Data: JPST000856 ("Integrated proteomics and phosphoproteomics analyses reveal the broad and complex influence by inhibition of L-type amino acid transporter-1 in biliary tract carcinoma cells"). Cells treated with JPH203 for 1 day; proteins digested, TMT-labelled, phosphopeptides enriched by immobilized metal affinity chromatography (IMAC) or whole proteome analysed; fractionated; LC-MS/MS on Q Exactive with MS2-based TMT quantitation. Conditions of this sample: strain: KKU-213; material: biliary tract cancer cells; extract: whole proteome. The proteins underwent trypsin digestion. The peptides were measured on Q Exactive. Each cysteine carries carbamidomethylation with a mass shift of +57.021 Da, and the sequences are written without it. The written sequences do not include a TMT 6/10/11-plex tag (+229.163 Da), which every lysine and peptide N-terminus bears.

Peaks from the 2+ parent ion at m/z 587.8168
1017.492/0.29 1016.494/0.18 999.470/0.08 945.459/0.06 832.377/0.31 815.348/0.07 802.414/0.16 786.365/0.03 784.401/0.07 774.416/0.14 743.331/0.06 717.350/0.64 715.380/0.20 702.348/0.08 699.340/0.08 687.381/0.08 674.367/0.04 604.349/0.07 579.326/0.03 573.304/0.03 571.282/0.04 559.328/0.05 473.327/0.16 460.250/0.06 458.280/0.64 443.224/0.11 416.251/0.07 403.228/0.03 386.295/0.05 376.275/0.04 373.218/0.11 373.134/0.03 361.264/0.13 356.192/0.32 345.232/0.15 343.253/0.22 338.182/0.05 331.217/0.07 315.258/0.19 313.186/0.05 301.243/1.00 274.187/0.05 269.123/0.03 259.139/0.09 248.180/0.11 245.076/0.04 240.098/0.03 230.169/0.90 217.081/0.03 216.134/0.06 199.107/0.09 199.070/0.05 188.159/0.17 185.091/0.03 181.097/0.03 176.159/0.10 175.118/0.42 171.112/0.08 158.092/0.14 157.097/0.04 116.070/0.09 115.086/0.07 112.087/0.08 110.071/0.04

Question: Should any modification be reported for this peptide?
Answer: Yes, the peptide bears deamidation on N2.

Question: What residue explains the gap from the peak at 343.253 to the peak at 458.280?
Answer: The match is asparagine (N) with deamidation: gap 115.027, residue mass 115.027.

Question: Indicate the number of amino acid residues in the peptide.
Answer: The peptide has 8 residues.

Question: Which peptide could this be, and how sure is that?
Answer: LN[Deamidated]EQSPTR (0.99)

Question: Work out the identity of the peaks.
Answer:
175.118 → y1
373.218 → y3
460.250 → y4
717.350 → y6
832.377 → y7
343.253 → b1
458.280 → b2
715.380 → b4
802.414 → b5
158.092 → y1-NH3
259.139 → y2-NH3
356.192 → y3-NH3
443.224 → y4-NH3
571.282 → y5-NH3
699.340 → y6-H2O
815.348 → y7-NH3
784.401 → b5-H2O
315.258 → a1
559.328 → a3
687.381 → a4
774.416 → a5
157.097 → internal SP-CO
171.112 → internal PT-CO
181.097 → internal PT-H2O
185.091 → internal SP
199.107 → internal PT
217.081 → internal N[Deamidated]E-CO
245.076 → internal N[Deamidated]E
373.134 → internal N[Deamidated]EQ
112.087 → immonium R-NH3
230.169 → tag ion

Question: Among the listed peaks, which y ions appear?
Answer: y1, y3, y4, y6 and y7.

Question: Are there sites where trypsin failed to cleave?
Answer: None.

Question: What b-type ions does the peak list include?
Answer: b1, b2, b4 and b5.

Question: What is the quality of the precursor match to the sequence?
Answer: The expected m/z is 587.8169, making the error -0.2 ppm.